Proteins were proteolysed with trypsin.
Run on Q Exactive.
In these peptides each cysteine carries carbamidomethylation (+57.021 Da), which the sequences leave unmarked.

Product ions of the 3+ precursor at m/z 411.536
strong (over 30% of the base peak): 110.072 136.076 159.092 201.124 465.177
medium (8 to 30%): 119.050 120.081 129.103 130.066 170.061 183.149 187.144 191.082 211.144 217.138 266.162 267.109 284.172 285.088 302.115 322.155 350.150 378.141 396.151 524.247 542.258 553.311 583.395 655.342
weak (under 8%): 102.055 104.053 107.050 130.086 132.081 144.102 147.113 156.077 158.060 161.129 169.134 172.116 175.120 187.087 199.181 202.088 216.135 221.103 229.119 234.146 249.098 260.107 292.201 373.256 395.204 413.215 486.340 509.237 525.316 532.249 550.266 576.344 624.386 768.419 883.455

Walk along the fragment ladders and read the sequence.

The precursor m/z of 411.536 at charge 3+ translates to a neutral mass of 1231.586 Da.

y series, read from the C-terminus, starting from water plus a proton (19.018):
y1 147.113: +128.095 = K
y2 284.172: +137.059 = H
y3 413.215: +129.043 = E
y4 542.258: +129.043 = E
y5 655.342: +113.084 = L/I
y6 768.419: +113.077 = L/I
y7 883.455: +115.036 = D
Gap from the last y ion to MH+: 349.14 = tentatively W + Y, order unknown

Stepping through the b ions from the N-terminus, beginning from a proton (1.007):
b2 350.150: +349.143 = tentatively W + Y, order unknown
b3 465.177: +115.027 = D

So far the sequence reads {349.143}DLLEEHK, with masses in place of the unread parts. I and L are not distinguished.

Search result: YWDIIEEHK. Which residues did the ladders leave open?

349.143 = YW (calculated 349.143)
Whole peptide: calculated 1231.587 Da, measured 1231.586.

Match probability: 0.99
Peak labels:
  147.113 y(1)
  284.172 y(2)
  413.215 y(3)
  542.258 y(4)
  655.342 y(5)
  768.419 y(6)
  883.455 y(7)
  350.150 b(2)
  465.177 b(3)
  129.103 y(1)-H2O
  130.086 y(1)-NH3
  266.162 y(2)-H2O
  395.204 y(3)-H2O
  524.247 y(4)-H2O
  322.155 a(2)
  201.124 int DI-CO
  229.119 int DI
  249.098 int EH-H2O
  267.109 int EH
  302.115 int WD
  378.141 int EEH-H2O
  396.151 int EEH
  509.237 int IEEH
  102.055 imm E
  110.072 imm H
  136.076 imm Y
  159.092 imm W